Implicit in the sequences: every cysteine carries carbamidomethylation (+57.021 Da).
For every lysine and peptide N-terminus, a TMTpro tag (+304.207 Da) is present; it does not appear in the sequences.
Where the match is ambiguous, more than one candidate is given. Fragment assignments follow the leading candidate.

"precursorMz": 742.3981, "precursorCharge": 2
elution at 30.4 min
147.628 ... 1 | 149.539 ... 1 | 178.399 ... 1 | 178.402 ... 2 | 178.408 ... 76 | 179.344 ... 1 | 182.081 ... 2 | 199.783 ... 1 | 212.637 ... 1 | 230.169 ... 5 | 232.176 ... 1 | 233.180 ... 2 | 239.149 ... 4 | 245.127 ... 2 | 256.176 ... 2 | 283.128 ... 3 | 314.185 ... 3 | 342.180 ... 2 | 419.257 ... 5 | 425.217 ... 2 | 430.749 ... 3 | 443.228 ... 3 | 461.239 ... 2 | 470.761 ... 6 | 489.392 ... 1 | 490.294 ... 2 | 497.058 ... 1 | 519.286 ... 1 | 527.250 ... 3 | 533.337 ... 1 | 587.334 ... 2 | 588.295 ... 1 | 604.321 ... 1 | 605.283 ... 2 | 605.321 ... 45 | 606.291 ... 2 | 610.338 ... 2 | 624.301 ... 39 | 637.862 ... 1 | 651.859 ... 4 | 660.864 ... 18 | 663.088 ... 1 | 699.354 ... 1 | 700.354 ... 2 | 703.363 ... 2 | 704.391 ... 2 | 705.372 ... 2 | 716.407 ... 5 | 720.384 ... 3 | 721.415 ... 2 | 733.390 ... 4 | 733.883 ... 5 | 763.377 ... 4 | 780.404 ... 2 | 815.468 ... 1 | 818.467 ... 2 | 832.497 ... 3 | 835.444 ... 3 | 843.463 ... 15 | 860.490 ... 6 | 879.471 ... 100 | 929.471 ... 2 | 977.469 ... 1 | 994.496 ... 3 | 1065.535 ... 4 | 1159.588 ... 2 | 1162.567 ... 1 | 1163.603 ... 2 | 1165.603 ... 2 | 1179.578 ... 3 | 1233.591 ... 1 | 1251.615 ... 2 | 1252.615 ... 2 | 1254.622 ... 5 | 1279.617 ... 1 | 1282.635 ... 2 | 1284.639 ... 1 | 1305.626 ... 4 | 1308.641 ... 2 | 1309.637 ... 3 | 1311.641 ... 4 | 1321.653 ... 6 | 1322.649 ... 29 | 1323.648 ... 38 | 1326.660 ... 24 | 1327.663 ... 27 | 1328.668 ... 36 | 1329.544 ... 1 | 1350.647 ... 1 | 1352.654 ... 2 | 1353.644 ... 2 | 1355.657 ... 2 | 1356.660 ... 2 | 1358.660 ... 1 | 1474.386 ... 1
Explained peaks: y1 +Y = 182.081 | y2 +T = 283.128 | y4 +PF = 527.250 | y5 +P = 624.301 | y6 +R = 780.404 | y7 +V = 879.471 | y8 +D = 994.496 | y9 +A = 1065.535 | b1 +N = 419.257 | b2 +A = 490.294 | b3 +D = 605.321 | b4 +V = 704.391 | b5 +R = 860.490 | b5 2+ = 430.749 | b9 2+ = 651.859 | y5-H2O = 606.291 | y6-NH3 = 763.377 | y8-NH3 = 977.469 | b3-NH3 = 588.295 | b5-NH3 = 843.463 | b6-NH3 2+ = 470.761 | b7-NH3 2+ = 519.286 | a5 = 832.497 | prec-H2O 2+ = 733.390 | prec-NH3 2+ = 733.883 | int. PF = 245.127 | int. VR = 256.176 | int. PPF = 342.180 | int. PPFT = 443.228
Possible peptides: {"NADVRPPFTY": 0.99}
Elemental formula: C62[13C]7H103N15[15N]2O19; Calculated mass: 1482.7792 Da; Explained intensity: 42%; Backbone bonds with an ion: 8 of 9; Specificity: one end was not made by the enzyme; Order taken from the database: P7-F8

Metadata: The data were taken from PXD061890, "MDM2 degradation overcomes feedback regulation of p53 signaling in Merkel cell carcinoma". Species sampled: Homo sapiens. For digestion, trypsin was used. Acquired on Orbitrap Fusion Lumos with HCD.